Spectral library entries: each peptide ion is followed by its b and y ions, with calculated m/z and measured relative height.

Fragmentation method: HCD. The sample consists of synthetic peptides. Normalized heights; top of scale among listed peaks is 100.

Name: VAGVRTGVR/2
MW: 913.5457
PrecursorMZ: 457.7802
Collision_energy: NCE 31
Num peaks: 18
171.113 48 b2
175.119 100 y1
228.134 19 b3
274.187 1 y2
294.682 4 y5++
327.203 4 b4
331.209 10 y3
344.217 5 y6++
372.727 15 y7++
408.246 23 y8++
432.257 32 y4
483.304 12 b5
584.352 2 b6
588.358 6 y5
641.373 11 b7
740.441 70 b8
744.448 6 y7
815.485 4 y8

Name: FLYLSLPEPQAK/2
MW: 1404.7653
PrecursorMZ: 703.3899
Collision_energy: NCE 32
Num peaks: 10
147.113 30 y1
261.160 93 b2
424.223 45 b3
443.261 94 y4
624.339 9 b5
669.357 100 y6
782.441 22 y7
869.473 59 y8
982.557 21 y9
1145.620 21 y10

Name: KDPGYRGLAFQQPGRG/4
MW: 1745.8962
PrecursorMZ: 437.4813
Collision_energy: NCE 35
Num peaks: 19
193.611 15 y4++
232.140 2 y2
244.129 16 b2
289.162 13 y3
341.182 1 b3
359.188 1 b6++
386.215 100 y4
387.698 1 b7++
395.204 1 y7++
398.203 1 b4
444.240 7 b8++
479.759 36 b9++
514.273 10 y5
553.293 13 b10++
617.322 3 b11++
642.332 1 y6
887.473 1 b8
958.510 2 b9
1105.579 1 b10

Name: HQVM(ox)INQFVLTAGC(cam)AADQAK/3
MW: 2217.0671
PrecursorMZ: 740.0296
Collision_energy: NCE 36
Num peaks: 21
147.113 57 y1
266.125 28 b2
346.208 9 y3
365.193 8 b3
370.181 27 b6++
434.211 59 b7++
461.235 27 y4
507.745 12 b8++
512.229 45 b4
532.273 13 y5
603.310 12 y6
625.313 33 b5
739.356 96 b6
740.367 100 y14++
820.362 51 y8
867.414 64 b7
891.399 24 y9
992.447 22 y10
1014.483 38 b8
1105.531 22 y11
1113.551 12 b9

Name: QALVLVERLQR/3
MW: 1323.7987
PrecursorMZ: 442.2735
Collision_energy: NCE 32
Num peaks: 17
175.119 14 y1
200.103 3 b2
286.685 9 y4++
303.178 2 y2
313.187 1 b3
351.206 5 y5++
400.741 28 y6++
416.262 4 y3
457.283 100 y7++
506.817 65 y8++
563.359 67 y9++
572.363 1 y4
575.851 1 b10++
598.877 18 y10++
701.405 1 y5
800.474 1 y6
913.558 1 y7

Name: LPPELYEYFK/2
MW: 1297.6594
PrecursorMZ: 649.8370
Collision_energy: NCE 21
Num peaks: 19
147.113 1 y1
211.144 36 b2
294.181 1 y2
308.197 1 b3
437.239 1 b4
457.245 2 y3
544.769 22 y8++
550.324 2 b5
586.287 1 y4
593.295 100 y9++
713.387 1 b6
749.350 3 y5
842.429 1 b7
862.435 2 y6
991.477 2 y7
1005.493 1 b8
1088.530 78 y8
1152.561 1 b9
1185.583 2 y9

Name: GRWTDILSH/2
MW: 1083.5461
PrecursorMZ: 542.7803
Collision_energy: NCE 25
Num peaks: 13
156.077 100 y1
214.130 4 b2
243.109 60 y2
356.193 12 y3
400.209 1 b3
421.730 2 b7++
465.246 3 b8++
469.277 21 y4
616.284 36 b5
729.368 27 b6
842.452 75 b7
871.431 5 y7
929.484 90 b8

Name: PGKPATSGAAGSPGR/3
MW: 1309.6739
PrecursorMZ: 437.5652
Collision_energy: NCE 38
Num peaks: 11
155.081 14 b2
165.100 6 y3++
175.119 28 y1
283.176 24 b3
329.193 52 y3
416.225 15 y4
473.247 100 y5
544.284 78 y6
615.321 14 y7
672.342 23 y8
759.374 12 y9

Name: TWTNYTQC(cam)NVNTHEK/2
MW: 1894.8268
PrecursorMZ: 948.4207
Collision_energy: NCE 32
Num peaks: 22
147.113 5 y1
276.155 12 y2
288.134 81 b2
389.182 18 b3
413.214 35 y3
503.225 7 b4
514.262 25 y4
565.256 4 y9++
615.780 8 y10++
628.305 52 y5
666.288 13 b5
697.312 9 y11++
727.373 13 y6
754.333 10 y12++
804.857 16 y13++
841.416 24 y7
1001.447 54 y8
1129.505 39 y9
1230.553 100 y10
1393.616 38 y11
1507.659 30 y12
1608.707 36 y13